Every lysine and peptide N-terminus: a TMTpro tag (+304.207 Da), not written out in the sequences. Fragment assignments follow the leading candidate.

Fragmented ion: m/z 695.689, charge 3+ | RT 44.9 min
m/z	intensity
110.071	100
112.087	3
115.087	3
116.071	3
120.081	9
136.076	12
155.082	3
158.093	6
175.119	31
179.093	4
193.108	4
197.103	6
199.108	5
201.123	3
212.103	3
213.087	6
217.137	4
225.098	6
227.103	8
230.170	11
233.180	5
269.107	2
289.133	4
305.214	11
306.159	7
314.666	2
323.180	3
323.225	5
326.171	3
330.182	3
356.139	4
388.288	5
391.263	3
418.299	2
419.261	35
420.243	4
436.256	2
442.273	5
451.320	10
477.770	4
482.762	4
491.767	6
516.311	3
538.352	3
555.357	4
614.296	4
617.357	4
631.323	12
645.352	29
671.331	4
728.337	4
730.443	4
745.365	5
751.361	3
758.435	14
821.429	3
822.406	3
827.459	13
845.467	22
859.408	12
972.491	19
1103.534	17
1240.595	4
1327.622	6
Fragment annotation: imm. H (110.071), imm. R-NH3 (112.087), y1-NH3 (158.093), y1 (175.119), int. SH-CO (197.103), int. PE-CO (199.108), int. IS (201.123), int. NP (212.103), int. PD (213.087), int. SH (225.098), int. PE (227.103), int. HM (269.107), y2-NH3 (289.133), whole tag (305.214), y2 (306.159), int. PDI (326.171), int. SHM (356.139), a1 (391.263), b1 (419.261), b6-H2O²⁺ (482.762), b6²⁺ (491.767), b2 (516.311), y5-NH3 (614.296), a3 (617.357), y5 (631.323), b3 (645.352), y6-NH3 (728.337), a4 (730.443), y6 (745.365), b4 (758.435), b5-H2O (827.459), b5 (845.467), y7 (859.408), y8 (972.491), y9 (1103.534), y10 (1240.595), y11 (1327.622)
Sequence: NPEISHMLNNPDIMR
Match probability: 99%
Mods: only the fixed ones; Share of listed intensity explained: 78%; Protein: Ubiquilin-1 (UBQLN1, Q9UMX0); Protein positions: 222-236; Observed mass: 2084.045 Da; Order taken from the database: P11-I13

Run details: Organism of origin: Homo sapiens. The sample: strain: LNCaP; material: nuclear lysate. Proteins were subjected to digestion with trypsin. MS/MS on Orbitrap Exploris 480, fragmentation by HCD.